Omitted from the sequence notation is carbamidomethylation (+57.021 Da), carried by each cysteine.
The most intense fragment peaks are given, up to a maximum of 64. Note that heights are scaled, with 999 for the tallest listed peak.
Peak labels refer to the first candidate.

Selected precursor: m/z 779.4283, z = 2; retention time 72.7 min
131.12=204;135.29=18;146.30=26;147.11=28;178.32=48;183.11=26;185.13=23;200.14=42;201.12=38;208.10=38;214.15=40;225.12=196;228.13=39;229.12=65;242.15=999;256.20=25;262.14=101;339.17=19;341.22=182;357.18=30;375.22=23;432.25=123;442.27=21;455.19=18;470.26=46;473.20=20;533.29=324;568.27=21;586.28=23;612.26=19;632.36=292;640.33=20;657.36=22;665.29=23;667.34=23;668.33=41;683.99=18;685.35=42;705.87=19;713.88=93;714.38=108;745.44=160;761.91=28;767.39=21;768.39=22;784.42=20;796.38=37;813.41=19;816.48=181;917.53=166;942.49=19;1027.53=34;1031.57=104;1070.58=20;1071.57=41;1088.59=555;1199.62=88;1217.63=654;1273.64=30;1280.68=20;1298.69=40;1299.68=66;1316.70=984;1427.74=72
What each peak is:
147.11 → y1
183.11 → int. VT-H2O
185.13 → int. AI
200.14 → int. QV-CO
201.12 → int. VT
214.15 → a2
225.12 → b2-NH3
228.13 → int. QV
229.12 → int. VE
242.15 → b2
262.14 → y2
339.17 → int. QVE-H2O
341.22 → b3
357.18 → int. QVE
375.22 → y3
432.25 → y4
442.27 → a4
470.26 → b4
533.29 → y5
632.36 → y6
713.88 → y14-H2O++
714.38 → y14-H2O++ 13C
745.44 → y7
796.38 → b8-NH3
813.41 → b8
816.48 → y8
917.53 → y9
1031.57 → y10
1070.58 → y11-H2O
1071.57 → y11-NH3
1088.59 → y11
1199.62 → y12-H2O
1217.63 → y12
1298.69 → y13-H2O
1299.68 → y13-NH3
1316.70 → y13
1427.74 → y14-NH3
Call: IQVEGNTAIVTGIDK [very high]
Modified residues: none; Theoretical neutral mass: 1556.8410 Da; Share of listed intensity explained: 88%; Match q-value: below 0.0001

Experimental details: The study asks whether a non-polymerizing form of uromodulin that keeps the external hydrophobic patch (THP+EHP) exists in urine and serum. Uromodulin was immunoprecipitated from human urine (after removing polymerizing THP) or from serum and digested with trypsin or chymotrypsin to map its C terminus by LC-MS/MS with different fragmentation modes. Proteins were subjected to digestion with trypsin. The experiment used HCD for fragmentation.